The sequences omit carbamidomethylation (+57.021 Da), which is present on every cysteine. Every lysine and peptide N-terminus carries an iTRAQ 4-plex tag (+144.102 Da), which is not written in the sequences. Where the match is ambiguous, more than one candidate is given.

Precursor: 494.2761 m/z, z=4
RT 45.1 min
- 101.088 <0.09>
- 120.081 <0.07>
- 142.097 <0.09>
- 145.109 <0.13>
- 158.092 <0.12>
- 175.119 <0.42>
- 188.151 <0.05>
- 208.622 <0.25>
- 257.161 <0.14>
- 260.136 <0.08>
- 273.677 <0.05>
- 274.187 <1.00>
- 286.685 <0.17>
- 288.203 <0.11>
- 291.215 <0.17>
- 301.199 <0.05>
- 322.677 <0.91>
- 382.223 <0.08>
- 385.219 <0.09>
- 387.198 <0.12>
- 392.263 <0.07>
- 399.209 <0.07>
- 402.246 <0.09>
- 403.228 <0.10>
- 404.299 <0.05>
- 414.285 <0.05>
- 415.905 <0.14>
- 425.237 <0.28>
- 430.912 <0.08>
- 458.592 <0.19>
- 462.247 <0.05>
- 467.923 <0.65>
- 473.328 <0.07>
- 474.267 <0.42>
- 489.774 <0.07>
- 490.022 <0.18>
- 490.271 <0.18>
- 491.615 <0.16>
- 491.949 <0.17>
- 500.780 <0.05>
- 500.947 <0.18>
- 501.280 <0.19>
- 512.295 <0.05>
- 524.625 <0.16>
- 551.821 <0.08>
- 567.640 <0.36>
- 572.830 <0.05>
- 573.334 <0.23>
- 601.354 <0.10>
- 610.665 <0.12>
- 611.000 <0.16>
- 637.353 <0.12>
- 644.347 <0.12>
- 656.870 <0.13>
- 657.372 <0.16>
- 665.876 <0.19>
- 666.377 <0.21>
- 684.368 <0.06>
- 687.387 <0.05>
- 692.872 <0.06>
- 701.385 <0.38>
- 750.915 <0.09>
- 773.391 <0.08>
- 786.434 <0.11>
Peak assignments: 175.119: y1 +R, 274.187: y2 +V, 403.228: y3 +E, 474.267: y4 +A, 573.334: y5 +V, 551.821: y8++ +KEQ, 601.354: y9++ +V, 665.876: y10++ +E, 260.136: b1 +D, 208.622: b2++ +R, 644.347: b4 +LD, 322.677: b4++, 773.391: b5 +E, 387.198: b5++, 572.830: b7++ +VK, 382.223: b7+++, 637.353: b8++ +E, 425.237: b8+++, 467.923: b9+++ +Q, 750.915: b10++ +V, 500.947: b10+++, 786.434: b11++ +A, 524.625: b11+++, 567.640: b12+++ +E, 158.092: y1-NH3, 257.161: y2-NH3, 385.219: y3-H2O, 684.368: y6-NH3, 656.870: y10-H2O++, 399.209: b2-NH3, 512.295: b3-NH3, 692.872: b9-NH3++, 489.774: precursor-H2O++++, 490.022: precursor-NH3++++, 402.246: KE internal, 145.109: whole tag, 490.271: precursor-NH3++++ M+1, 501.280: b10+++ M+1, 657.372: y10-H2O++ M+1, 666.377: y10++ M+1
Suggested sequence: DRLDEVKEQVAEVR, 0.99
Modified residues: only the fixed ones
Chemical formula: C78[13C]6H144N24[15N]2O28
Error: -1.6 ppm
Intensity explained: 75%
Cleavages seen: 12 of 13
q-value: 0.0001
Observed mass: 1973.075 Da
Order not fixed by the main ion series: L3-D4

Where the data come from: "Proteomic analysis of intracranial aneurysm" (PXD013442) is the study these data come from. This one is from Homo sapiens. Experimental condition: material: brain vessel tissue; groups in itraq mix: control and three intracranial aneurysm subgroups (pooled). The enzyme used for digestion was trypsin. The spectra come from LTQ Orbitrap, and fragmentation was by HCD.